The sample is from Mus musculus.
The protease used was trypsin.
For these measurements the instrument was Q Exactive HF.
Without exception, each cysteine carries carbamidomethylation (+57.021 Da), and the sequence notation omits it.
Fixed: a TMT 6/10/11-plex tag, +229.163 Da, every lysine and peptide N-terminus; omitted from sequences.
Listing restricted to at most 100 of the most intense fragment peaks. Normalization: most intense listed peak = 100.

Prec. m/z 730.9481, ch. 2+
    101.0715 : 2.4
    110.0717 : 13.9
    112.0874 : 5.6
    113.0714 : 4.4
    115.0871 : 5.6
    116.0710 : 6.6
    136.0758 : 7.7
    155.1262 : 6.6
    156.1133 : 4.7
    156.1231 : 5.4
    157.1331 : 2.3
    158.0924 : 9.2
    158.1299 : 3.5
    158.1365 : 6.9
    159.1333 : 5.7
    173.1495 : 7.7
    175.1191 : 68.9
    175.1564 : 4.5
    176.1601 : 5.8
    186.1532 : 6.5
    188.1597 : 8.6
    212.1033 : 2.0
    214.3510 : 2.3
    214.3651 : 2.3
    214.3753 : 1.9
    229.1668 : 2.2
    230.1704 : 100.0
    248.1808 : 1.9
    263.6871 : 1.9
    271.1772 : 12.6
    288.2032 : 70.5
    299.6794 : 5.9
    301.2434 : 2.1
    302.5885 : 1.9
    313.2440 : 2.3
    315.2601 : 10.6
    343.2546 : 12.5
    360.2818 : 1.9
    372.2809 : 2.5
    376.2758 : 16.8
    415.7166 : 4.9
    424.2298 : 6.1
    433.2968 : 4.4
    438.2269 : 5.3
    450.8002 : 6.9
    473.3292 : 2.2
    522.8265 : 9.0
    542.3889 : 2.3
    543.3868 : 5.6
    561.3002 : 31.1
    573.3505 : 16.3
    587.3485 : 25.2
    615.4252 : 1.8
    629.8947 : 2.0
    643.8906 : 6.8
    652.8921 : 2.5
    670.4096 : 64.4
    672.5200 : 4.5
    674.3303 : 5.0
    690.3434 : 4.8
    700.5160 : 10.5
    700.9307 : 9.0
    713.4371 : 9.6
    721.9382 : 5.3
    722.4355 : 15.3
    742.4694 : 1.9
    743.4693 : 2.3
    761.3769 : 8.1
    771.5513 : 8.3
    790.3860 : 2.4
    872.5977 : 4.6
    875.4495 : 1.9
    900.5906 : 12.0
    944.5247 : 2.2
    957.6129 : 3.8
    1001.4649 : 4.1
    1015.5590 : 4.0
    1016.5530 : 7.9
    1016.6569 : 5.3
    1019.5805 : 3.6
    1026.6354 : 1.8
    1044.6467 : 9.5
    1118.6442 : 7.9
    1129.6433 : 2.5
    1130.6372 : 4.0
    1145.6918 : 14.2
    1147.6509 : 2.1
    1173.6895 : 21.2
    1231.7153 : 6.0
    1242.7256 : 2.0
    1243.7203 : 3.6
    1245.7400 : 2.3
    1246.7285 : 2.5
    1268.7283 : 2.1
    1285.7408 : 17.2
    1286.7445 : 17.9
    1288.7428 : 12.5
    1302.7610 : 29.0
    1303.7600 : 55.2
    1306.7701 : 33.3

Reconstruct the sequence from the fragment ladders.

The neutral mass calculated from the precursor m/z 730.9481 and charge 2+ is 1459.882 Da.

y series read C-terminus first; origin at water plus a proton (19.018):
y1 175.1191: +156.1013 = R
y2 288.2032: +113.0841 = L/I
y 561.3002: +273.0970 = possibly C(+57.02) + L/I, or S + W
y 690.3434: +129.0432 = E
y 761.3769: +71.0335 = A
y 1118.6442: +357.2673 = K(+229.16)
Difference between MH+ and the last y ion: 342.24 = L/I with the terminal +229.16

Reading from the N-terminal end, the b series starts at a proton (1.007):
b1 343.2546: +342.2473 = L/I with the terminal +229.16
b2 700.5160: +357.2614 = K(+229.16)
b3 771.5513: +71.0353 = A
b4 900.5906: +129.0393 = E
b5 957.6129: +57.0223 = G
b6 1044.6467: +87.0338 = S
b7 1173.6895: +129.0428 = E
Subtract the last b ion from the whole peptide (MH+, less water): 269.19 = possibly L/I + R

LKAEGSEIR, calculated mass 1459.876 Da, is the peptide that was matched. These steps cannot tell L from I.

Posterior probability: 0.99
Assignments: R-NH3 immonium = 112.0874 | y1-NH3 = 158.0924 | y1 = 175.1191 | cleaved tag = 230.1704 | y2-NH3 = 271.1772 | y2 = 288.2032 | a1 = 315.2601 | b1 = 343.2546 | b4^2+ = 450.8002 | b6^2+ = 522.8265 | y5 = 561.3002 | b7^2+ = 587.3485 | b8^2+ = 643.8906 | a2 = 672.5200 | y6 = 690.3434 | b2 = 700.5160 | prec-H2O^2+ = 721.9382 | prec-NH3^2+ = 722.4355 | y7 = 761.3769 | b3 = 771.5513 | a4 = 872.5977 | b4 = 900.5906 | b5 = 957.6129 | a6 = 1016.6569 | b6-H2O = 1026.6354 | b6 = 1044.6467 | y8 = 1118.6442 | a7 = 1145.6918 | b7 = 1173.6895